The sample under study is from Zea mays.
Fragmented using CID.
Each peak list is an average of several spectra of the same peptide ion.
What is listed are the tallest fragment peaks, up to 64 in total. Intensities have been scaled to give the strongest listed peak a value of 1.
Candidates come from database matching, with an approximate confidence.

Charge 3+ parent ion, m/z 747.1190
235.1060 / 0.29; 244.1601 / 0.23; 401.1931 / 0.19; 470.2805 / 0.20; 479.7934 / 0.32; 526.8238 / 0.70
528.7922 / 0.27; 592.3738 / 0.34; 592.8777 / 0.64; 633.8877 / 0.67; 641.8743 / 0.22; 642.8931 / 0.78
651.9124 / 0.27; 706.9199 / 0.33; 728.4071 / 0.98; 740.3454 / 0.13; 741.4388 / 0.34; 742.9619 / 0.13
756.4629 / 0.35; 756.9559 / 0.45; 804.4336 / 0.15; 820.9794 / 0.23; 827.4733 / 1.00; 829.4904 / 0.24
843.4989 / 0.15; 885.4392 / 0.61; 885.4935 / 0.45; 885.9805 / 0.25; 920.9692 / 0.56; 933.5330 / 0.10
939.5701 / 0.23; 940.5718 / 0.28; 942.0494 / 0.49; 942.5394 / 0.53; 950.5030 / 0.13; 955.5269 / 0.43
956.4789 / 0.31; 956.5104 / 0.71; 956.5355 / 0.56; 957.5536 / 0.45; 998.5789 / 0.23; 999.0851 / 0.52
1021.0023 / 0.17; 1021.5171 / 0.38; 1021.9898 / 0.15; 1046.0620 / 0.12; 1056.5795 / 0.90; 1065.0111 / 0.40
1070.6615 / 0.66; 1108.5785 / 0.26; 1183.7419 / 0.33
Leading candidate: VKPHPVVVTLLTQVEEIIPK 0.99
Modified residues: none
Molecular formula: C105H179N25O28
Calculated monoisotopic mass: 2238.3351 Da
Matched intensity: 64%
Order taken from the database: V1-T9, P19-K20
Peaks accounted for: 244.1601 y2, 470.2805 b9-H2O++, 526.8238 b10-H2O++, 528.7922 y9++, 592.3738 b11++, 633.8877 b12-H2O++, 641.8743 y11++, 642.8931 b12++, 706.9199 b13++, 728.4071 y6, 741.4388 precursor-NH3+++, 756.4629 b14++, 756.9559 b14++ iso1, 820.9794 b15++, 827.4733 y7, 885.4935 b16++, 885.9805 b16++ iso1, 933.5330 b17-NH3++, 939.5701 b9-H2O, 942.0494 b17++, 942.5394 b17++ iso1, 955.5269 y8, 957.5536 b9, 998.5789 b18++, 999.0851 b18++ iso1, 1056.5795 y9, 1070.6615 b10, 1183.7419 b11